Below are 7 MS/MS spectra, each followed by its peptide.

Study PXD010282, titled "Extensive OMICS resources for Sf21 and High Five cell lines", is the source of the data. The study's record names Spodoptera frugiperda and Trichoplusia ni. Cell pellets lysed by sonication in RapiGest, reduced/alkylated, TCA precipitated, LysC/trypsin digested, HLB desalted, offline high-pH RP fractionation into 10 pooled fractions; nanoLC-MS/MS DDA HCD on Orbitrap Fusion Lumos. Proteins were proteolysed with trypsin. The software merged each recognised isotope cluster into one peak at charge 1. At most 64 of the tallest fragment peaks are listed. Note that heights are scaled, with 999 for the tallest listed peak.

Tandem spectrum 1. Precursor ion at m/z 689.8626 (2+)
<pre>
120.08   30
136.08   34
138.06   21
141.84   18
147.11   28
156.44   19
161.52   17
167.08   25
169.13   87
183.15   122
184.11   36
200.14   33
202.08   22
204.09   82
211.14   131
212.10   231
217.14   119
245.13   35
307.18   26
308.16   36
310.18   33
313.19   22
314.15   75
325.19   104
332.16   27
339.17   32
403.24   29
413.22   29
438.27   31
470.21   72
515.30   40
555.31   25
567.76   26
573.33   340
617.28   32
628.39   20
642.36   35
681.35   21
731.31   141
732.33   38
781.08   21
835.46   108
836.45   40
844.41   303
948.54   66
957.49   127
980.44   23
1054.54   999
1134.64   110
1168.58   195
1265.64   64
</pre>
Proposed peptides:
1. LPNPILNFC[Carbamidomethyl]YK 0.99
Mods: carbamidomethylation on C9 | Formula: C65H99N15O16S | Monoisotopic mass: 1377.7115 Da
Assignments: F immonium (120.08), Y immonium (136.08), y1 (147.11), a2 (183.15), PN-CO internal (184.11), b2 (211.14), PN internal (212.10), b3-H2O (307.18), b3-NH3 (308.16), y2 (310.18), b3 (325.19), NPIL internal (438.27), y3 (470.21), y4 (617.28), parent-NH3²⁺ (681.35), y5 (731.31), y6 (844.41), y7 (957.49), y8 (1054.54), y9 (1168.58), y10 (1265.64)

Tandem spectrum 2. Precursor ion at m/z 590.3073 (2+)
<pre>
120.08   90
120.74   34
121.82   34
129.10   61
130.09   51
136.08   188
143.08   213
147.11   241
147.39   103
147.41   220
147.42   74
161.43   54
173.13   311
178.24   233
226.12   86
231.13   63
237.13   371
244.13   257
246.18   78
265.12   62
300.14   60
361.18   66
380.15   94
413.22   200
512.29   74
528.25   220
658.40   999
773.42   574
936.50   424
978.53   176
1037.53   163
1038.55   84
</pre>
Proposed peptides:
1. AATYDPMALVK 0.99
Mods: none | Formula: C53H86N12O16S | Monoisotopic mass: 1178.6005 Da
Assignments: y1-H2O (129.10), y1-NH3 (130.09), Y immonium (136.08), b2 (143.08), y1 (147.11), b3-H2O (226.12), TY-CO internal (237.13), b3 (244.13), y2 (246.18), TY internal (265.12), PMA internal (300.14), TYD internal (380.15), PMAL internal (413.22), PMALV internal (512.29), y6 (658.40), y7 (773.42), y9 (1037.53)

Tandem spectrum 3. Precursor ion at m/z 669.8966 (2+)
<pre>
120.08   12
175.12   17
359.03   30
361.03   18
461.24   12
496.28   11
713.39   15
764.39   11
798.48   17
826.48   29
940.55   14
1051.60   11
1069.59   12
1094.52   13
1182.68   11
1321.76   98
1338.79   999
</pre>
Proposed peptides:
1. RLESLNLPQLR 0.90
Mods: none | Formula: C58H103N19O17 | Monoisotopic mass: 1337.7779 Da
Assignments: y1 (175.12), y4-NH3 (496.28), b6 (713.39), a7 (798.48), b7 (826.48), y8 (940.55), b9 (1051.60), y9 (1069.59), y10 (1182.68), parent (1338.79)

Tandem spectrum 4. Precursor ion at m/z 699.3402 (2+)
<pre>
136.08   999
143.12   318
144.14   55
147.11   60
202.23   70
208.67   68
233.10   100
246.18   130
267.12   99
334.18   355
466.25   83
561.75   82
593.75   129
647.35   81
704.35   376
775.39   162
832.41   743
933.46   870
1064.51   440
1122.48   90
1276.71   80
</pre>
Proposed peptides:
1. GIYMTGAGSDGAAVK 0.99
Mods: none | Formula: C59H96N16O21S | Monoisotopic mass: 1396.6657 Da
Assignments: Y immonium (136.08), a2 (143.12), y1 (147.11), MT internal (233.10), y2 (246.18), b3 (334.18), y7 (647.35), y8 (704.35), y9 (775.39), y10 (832.41), y11 (933.46), y12 (1064.51)

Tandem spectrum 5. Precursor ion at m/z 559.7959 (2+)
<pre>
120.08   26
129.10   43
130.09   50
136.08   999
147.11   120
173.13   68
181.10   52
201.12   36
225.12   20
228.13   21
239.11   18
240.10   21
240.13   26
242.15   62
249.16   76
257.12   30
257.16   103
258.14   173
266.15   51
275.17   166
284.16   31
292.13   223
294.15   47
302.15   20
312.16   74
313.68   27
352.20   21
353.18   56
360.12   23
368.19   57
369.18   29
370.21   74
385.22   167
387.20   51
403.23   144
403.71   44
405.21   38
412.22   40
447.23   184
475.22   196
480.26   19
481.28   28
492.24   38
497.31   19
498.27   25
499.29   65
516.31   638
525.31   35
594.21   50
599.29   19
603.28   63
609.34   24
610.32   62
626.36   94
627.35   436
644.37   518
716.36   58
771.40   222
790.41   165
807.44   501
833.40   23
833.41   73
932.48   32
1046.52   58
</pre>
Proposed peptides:
1. [Gln->pyro-Glu]-QSLYQLQQK 0.99
Mods: cyclisation to pyroglutamate on the N-terminus | Formula: C50H79N13O16 | Monoisotopic mass: 1117.5768 Da
Assignments: y1-H2O (129.10), y1-NH3 (130.09), Y immonium (136.08), y1 (147.11), SL-CO internal (173.13), SL internal (201.12), QL internal (242.15), QQ internal (257.12), y2-H2O (257.16), y2-NH3 (258.14), y2 (275.17), a3 (284.16), YQ internal (292.13), b3-H2O (294.15), b3 (312.16), QLQ internal (370.21), y3-H2O (385.22), y3 (403.23), LYQ internal (405.21), a4 (447.23), b4 (475.22), SLYQ internal (492.24), QLQQ internal (498.27), y4-NH3 (499.29), y4 (516.31), b5 (603.28), y5-NH3 (627.35), y5 (644.37), b6 (716.36), y6-NH3 (790.41), y6 (807.44)

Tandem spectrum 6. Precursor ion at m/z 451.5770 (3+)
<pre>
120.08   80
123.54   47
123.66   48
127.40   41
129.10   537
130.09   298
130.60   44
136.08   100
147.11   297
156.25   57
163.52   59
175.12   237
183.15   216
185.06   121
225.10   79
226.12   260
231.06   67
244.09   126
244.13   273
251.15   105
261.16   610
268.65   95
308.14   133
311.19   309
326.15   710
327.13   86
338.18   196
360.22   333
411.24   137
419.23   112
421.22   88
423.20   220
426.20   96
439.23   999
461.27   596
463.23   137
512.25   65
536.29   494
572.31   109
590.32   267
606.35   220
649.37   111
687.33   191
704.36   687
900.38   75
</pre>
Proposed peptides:
1. TSHLPINETVNK 0.99
Mods: none | Formula: C58H97N17O20 | Monoisotopic mass: 1351.7096 Da
Assignments: y1-H2O (129.10), y1-NH3 (130.09), y1 (147.11), SH internal (225.10), NE internal (244.09), y2-NH3 (244.13), HL internal (251.15), y2 (261.16), b5²⁺ (268.65), b3-H2O (308.14), b3 (326.15), SHL internal (338.18), y3 (360.22), a4 (411.24), b4-H2O (421.22), b4 (439.23), y4 (461.27), b5 (536.29), y5-H2O (572.31), y5 (590.32), b6 (649.37), y6-NH3 (687.33), y6 (704.36)

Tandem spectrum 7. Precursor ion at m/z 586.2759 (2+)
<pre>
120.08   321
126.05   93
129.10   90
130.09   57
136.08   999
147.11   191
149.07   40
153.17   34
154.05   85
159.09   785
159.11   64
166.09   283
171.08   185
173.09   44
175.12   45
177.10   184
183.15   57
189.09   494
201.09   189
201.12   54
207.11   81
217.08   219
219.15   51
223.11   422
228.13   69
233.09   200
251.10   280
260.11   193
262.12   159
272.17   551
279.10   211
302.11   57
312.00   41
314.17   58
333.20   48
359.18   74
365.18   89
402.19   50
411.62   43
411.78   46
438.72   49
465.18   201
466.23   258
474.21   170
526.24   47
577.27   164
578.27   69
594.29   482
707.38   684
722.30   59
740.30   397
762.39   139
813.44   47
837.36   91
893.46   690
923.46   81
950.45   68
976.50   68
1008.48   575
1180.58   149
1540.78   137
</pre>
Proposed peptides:
1. YDWIQTSMK 0.99
Mods: none | Formula: C53H78N12O16S | Monoisotopic mass: 1170.5379 Da
Assignments: y1-H2O (129.10), y1-NH3 (130.09), Y immonium (136.08), y1 (147.11), W immonium (159.09), TS-H2O internal (171.08), TS internal (189.09), a2 (251.10), b2 (279.10), DW internal (302.11), y3 (365.18), y7-NH3²⁺ (438.72), b3 (465.18), y4 (466.23), parent-H2O²⁺ (577.27), b4 (578.27), y5 (594.29), y6 (707.38), y7 (893.46), y8 (1008.48)